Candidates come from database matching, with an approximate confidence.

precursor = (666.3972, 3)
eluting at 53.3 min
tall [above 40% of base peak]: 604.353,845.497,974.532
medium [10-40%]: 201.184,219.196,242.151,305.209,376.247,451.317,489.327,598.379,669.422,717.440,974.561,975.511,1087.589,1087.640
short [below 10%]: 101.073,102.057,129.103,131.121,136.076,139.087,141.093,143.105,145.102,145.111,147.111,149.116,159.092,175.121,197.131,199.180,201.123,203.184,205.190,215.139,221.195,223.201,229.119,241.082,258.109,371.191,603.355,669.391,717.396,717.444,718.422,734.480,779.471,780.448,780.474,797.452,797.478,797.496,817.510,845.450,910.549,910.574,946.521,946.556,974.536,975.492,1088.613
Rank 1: [+304.2054]-ALDLQEIIQAFK[+304.2054]
Certainty: confident, 99%
Other contenders: none close
PTMs: an iTRAQ 8-plex tag on the N-terminus and an iTRAQ 8-plex tag on K12
Calculated monoisotopic mass: 1996.1818 Da
Mass error: -6.0 ppm
Bond coverage: 11 of 11
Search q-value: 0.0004
Protein match: Truncated tri-partite motif protein 5 (C6KED5)
Measured neutral mass: 1996.170 Da
Fragment assignments: {"604.353": "b_3", "845.497": "b_5", "598.379": "y_2", "451.317": "y_1", "376.247": "b_1", "669.422": "y_3", "489.327": "b_2", "1087.640": "b_7", "305.209": "tag ion", "258.109": "internal-QE", "780.448": "y_4-NH3", "974.536": "b_6", "717.444": "b_4", "797.478": "y_4", "229.119": "internal-LD", "779.471": "y_4-H2O", "201.123": "internal-LD-CO", "371.191": "internal-LQE", "910.574": "y_5"}

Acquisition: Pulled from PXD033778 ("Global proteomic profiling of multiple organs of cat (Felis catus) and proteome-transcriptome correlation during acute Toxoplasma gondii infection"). Material from Felis catus was analysed. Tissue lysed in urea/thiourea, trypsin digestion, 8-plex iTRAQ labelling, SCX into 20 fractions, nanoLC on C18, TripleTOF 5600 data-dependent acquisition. Experimental condition: time: 7 days post-infection. Peptides were produced with trypsin as the protease. The experiment used TripleTOF 5600 as its mass spectrometer.